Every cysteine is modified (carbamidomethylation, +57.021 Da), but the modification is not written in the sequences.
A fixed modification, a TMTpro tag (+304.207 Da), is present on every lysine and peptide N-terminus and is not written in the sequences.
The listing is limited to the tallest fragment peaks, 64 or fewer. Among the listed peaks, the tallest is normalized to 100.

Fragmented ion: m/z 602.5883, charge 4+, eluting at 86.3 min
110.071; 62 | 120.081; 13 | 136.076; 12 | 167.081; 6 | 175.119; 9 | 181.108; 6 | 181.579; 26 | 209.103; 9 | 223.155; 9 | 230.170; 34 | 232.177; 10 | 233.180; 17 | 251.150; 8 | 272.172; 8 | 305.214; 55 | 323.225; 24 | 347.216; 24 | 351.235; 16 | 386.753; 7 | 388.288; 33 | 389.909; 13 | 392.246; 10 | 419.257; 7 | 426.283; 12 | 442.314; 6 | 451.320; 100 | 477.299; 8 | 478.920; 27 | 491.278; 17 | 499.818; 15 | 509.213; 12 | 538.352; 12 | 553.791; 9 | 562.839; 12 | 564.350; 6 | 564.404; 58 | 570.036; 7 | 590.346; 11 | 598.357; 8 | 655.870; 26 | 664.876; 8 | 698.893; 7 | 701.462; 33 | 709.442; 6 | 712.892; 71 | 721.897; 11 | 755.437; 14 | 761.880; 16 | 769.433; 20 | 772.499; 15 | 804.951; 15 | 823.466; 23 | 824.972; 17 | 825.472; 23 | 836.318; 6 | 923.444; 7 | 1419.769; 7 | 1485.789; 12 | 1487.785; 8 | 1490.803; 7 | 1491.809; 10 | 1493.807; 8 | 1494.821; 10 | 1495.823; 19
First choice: NKFGS[Phospho]ADNIAHLK
Match probability: 0.99
Calculated monoisotopic mass: 2406.3242 Da
Intensity explained: 52%
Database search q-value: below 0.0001
Precursor neutral mass: 2406.324 Da
Order not fixed by the main ion series: G4-N8
Marked peaks:
- immonium H, 110.071
- immonium F, 120.081
- int. AH-28, 181.108
- int. AH, 209.103
- int. HL-28, 223.155
- int. HL, 251.150
- whole tag, 305.214
- y3^2, 351.235
- y4^2, 386.753
- b1, 419.257
- b2^2, 426.283
- y1, 451.320
- b3^2, 499.818
- b5-98^2, 562.839
- y2, 564.404
- b6-98^2, 598.357
- b7-98^2, 655.870
- y3, 701.462
- b8-98^2, 712.892
- b8^2, 761.880
- b9-98^2, 769.433
- y4, 772.499
- b10-98^2, 804.951

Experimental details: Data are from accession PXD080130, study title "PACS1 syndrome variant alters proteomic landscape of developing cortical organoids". The biological material was derived from Homo sapiens. Organoids were sonicated and digested with trypsin on S-Traps, then labelled in five TMTpro 16-plexes with a pooled reference channel. Peptides were split for high-pH reverse-phase fractionation (8 fractions) and Fe-NTA phosphopeptide enrichment (5 fractions), then analysed on an Orbitrap Fusion Lumos. Cleaved with trypsin. Acquired on Orbitrap Fusion Lumos with HCD.